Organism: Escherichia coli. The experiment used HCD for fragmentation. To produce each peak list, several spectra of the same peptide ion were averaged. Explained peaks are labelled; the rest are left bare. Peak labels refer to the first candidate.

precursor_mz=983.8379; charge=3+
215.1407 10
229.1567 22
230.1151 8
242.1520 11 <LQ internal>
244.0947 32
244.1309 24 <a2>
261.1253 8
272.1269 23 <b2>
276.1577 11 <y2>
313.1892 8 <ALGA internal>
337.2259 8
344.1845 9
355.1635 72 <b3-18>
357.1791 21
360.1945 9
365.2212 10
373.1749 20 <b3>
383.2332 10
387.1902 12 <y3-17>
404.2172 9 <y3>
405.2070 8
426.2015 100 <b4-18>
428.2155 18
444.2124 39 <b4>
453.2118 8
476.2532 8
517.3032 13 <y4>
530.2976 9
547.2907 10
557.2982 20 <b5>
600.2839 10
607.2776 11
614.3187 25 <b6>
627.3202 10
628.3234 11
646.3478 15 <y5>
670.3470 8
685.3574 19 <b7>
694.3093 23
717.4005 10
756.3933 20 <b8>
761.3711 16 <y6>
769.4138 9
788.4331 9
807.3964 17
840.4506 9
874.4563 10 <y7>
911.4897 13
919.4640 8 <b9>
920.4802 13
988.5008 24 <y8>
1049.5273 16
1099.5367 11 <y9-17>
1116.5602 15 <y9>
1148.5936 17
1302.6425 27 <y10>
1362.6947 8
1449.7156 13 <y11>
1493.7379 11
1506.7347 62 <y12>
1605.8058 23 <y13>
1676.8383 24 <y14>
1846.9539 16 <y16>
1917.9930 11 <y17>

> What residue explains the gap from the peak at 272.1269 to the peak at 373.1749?
The gap comes to 101.0480. The residue that fits is threonine (T), residue mass 101.0477.

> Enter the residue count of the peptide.
27 residues.

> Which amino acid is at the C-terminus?
Lysine, K.

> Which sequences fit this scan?
[+43.0058]-EVTALGAAYLAGLAVGFWQNLDELQEK
Confidence: 99%

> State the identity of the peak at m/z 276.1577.
Ion: y2. m/z: 276.1577. Corresponds to the last 2 residues (EK), charge 1+.